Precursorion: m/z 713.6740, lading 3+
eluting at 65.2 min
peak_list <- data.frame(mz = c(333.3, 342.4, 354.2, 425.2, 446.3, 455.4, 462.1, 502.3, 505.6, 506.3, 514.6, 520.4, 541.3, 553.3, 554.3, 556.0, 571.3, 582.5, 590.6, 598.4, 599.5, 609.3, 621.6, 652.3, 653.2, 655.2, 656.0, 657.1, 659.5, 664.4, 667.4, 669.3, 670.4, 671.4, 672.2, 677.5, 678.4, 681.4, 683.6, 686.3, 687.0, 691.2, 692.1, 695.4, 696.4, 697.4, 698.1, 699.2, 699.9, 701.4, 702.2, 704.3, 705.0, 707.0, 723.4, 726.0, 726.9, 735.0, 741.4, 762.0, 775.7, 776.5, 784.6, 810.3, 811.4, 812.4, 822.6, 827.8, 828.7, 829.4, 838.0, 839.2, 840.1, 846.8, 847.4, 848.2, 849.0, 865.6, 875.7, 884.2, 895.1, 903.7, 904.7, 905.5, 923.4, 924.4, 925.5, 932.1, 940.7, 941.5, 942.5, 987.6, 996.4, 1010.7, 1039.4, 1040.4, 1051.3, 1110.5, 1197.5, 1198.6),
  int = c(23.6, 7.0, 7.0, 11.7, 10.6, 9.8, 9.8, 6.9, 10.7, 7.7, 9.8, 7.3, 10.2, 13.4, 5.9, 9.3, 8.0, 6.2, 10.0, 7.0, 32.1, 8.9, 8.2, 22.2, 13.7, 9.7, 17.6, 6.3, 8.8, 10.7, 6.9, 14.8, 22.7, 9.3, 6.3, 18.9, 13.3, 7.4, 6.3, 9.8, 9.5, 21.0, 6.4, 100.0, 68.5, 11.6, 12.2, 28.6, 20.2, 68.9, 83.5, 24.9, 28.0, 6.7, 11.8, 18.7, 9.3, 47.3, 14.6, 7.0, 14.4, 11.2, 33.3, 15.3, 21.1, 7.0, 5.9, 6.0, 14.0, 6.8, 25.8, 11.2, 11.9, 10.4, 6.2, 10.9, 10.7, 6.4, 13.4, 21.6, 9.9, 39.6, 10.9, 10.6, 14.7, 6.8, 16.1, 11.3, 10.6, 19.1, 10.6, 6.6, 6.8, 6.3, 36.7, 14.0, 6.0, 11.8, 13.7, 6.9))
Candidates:
#1 EEIAQVASISANNDSYIGEK as its M+1 isotope (medium, 80%)
#2 EEIAQVASISAN(+0.98)NDSYIGEK (very low, 10%)
Protein match: Chaperonin GroEL (groEL, P0C923) | Protein's organism: Borreliella burgdorferi
Annotation, taking the likeliest candidate: 333.3 is y3; 354.2 is b3-H2O; 446.3 is y4; 520.4 is y9²⁺; 553.3 is b5-H2O; 556.0 is y10²⁺; 571.3 is b5; 598.4 is b12-H2O²⁺; 599.5 is y11²⁺; 609.3 is y5; 652.3 is b6-H2O; 656.0 is y12²⁺; 664.4 is b13²⁺; 670.4 is b6; 671.4 is b6 13C; 696.4 is y6; 697.4 is y6 13C; 723.4 is b7-H2O; 735.0 is y14²⁺; 741.4 is b7; 784.6 is y15²⁺; 811.4 is y7; 812.4 is y7 13C; 884.2 is y17²⁺; 903.7 is b17²⁺; 925.5 is y8; 940.7 is y18²⁺; 941.5 is b9; 942.5 is b9 13C; 987.6 is b19-H2O²⁺; 1039.4 is y9; 1040.4 is y9 13C; 1110.5 is y10

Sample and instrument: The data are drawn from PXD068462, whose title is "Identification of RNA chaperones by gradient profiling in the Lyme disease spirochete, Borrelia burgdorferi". Sample species: Borreliella burgdorferi. Sample conditions: run type: fraction series; strain: B31-5A4; material: cell lysate; medium: BSK-II medium; extract: glycerol gradient 10-40% fraction; fraction: fraction 7. Digestion was done with trypsin. Instrument used: LTQ Orbitrap Velos. Fragmentation used: CID. Fragment masses are of low resolution, good to about 0.5 m/z.